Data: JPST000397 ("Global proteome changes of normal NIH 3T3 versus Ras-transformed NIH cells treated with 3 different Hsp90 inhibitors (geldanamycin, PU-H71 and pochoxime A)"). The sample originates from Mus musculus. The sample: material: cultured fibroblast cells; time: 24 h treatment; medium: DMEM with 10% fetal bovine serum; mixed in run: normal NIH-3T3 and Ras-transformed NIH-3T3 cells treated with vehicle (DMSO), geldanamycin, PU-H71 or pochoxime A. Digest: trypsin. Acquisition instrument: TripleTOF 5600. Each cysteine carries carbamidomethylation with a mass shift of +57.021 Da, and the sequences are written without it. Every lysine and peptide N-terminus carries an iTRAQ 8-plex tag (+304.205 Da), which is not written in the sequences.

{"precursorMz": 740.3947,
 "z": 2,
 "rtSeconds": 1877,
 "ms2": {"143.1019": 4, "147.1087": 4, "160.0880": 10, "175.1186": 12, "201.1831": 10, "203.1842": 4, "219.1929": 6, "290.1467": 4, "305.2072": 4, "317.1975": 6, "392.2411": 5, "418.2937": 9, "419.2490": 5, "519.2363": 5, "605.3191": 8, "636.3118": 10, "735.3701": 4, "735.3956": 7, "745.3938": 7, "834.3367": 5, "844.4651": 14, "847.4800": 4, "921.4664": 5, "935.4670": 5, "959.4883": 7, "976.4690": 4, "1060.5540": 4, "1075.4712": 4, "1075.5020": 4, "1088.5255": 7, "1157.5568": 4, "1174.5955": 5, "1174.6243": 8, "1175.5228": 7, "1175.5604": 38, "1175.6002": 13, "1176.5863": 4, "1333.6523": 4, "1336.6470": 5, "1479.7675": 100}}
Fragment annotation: y1+ at 175.1186, y3+ at 317.1975, y6+ at 745.3938, y7+ at 844.4651, y8+ at 959.4883, y9+ at 1088.5255, b1+ at 392.2411, b3+ at 636.3118, b4+ at 735.3701, b5+ at 921.4664, p+ at 1479.7675
Best match: SEDVWLEAAR
Conf.: 0.90
Modifications: only the fixed ones | Elemental formula: C58[13C]7H102N17[15N]O21 | Calculated monoisotopic mass: 1478.7672 Da | Precursor error: +5.2 ppm | Explained intensity: 48% | Cleavages seen: 7 of 9 | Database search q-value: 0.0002 | Organism: Mus musculus | Measured neutral mass: 1478.775 Da | Order not shown by the fragments: L6-E7